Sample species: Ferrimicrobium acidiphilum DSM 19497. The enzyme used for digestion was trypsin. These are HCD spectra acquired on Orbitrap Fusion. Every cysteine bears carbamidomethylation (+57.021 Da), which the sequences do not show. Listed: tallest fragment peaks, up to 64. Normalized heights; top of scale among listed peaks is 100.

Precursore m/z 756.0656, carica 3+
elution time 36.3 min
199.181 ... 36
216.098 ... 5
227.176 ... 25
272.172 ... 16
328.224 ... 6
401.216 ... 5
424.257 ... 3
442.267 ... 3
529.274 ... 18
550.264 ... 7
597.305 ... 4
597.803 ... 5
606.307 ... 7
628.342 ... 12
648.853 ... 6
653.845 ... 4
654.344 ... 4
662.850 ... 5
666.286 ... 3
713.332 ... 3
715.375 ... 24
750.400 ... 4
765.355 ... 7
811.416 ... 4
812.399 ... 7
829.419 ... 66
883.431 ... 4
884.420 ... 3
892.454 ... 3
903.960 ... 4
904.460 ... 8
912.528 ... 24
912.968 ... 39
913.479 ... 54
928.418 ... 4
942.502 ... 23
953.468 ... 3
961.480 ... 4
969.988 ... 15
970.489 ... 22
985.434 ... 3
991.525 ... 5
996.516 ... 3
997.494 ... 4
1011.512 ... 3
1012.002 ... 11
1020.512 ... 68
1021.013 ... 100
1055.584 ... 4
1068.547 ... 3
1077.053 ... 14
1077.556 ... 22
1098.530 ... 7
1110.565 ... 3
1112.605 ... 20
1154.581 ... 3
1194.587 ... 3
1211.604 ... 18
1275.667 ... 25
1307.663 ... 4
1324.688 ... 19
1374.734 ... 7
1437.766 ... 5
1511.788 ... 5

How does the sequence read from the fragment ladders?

Precursor m/z 756.0656, charge 3+, neutral mass 2265.175 Da.

Starting from water plus a proton (19.018), the y series reads from the C-terminus:
y2 272.172: +253.154 = a gap, perhaps P + R
y3 401.216: +129.044 = E
y4 529.274: +128.058 = Q
y5 628.342: +99.068 = V
y6 715.375: +87.033 = S
y7 829.419: +114.044 = N
y8 942.502: +113.083 = L/I
y9 1055.584: +113.082 = L/I
y10 1112.605: +57.021 = G
y11 1275.667: +163.062 = Y
y12 1374.734: +99.067 = V
y13 1511.788: +137.054 = H
How far from the last y ion to MH+? 754.39 = an open gap

b ladder, read from the N-terminal end, beginning with a proton (1.007):
b2 227.176: +226.169 = maybe L/I + L/I
b3 328.224: +101.048 = T
b4 442.267: +114.043 = N
b(n) 892.454: +450.187 = an open gap
b(n) 991.525: +99.071 = V
b(n) 1154.581: +163.056 = Y
b(n) 1211.604: +57.023 = G
b(n) 1324.688: +113.084 = L/I
b(n) 1437.766: +113.078 = L/I

b 442.267 plus y 1511.788 differs from the neutral mass plus two protons by 313.13 = an open gap

Combined: {226.169}TN{313.13}HVYGLLNSVQE{253.154}. These steps give only the mass of each gap. Mass does not tell L from I, so L stands for either.

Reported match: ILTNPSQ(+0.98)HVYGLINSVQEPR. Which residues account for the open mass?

The gap of 226.169 is IL, calculated 226.168.
The gap of 313.13 is PSQ(+0.98), calculated 313.127.
The gap of 253.154 is PR, calculated 253.154.
Total: 2265.175 Da calculated, 2265.175 Da from the precursor.

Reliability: fairly confident, 95%
Interpreted peaks: y18++ 13C 1021.013; y18++ 1020.512; y7 829.419; y16++ 912.968; a2 199.181; y11 1275.667; b2 227.176; y6 715.375; y8 942.502; y19++ 13C 1077.556; y17++ 13C 970.489; y10 1112.605; b12 1324.688; y4 529.274; b11 1211.604; y2 272.172; y17++ 969.988; y19++ 1077.053; y5 628.342; y18-NH3++ 1012.002; y16-NH3++ 904.460; y12 1374.734; internal-PSQ(+0.98)HV 550.264; y7-NH3 812.399; b11++ 606.307; b3 328.224; y3 401.216; b11-H2O++ 13C 597.803; y13 1511.788; b9 991.525; internal-TN 216.098; b12++ 662.850; b13 1437.766; b12-H2O++ 13C 654.344; b12-H2O++ 653.845; b11-H2O++ 597.305; y9 1055.584; y17-NH3++ 961.480; b12-NH3 1307.663; y16-H2O++ 903.960; y18-H2O++ 1011.512; y19-NH3++ 1068.547; b10 1154.581; b8 892.454; b11-NH3 1194.587; b4-H2O 424.257; b4 442.267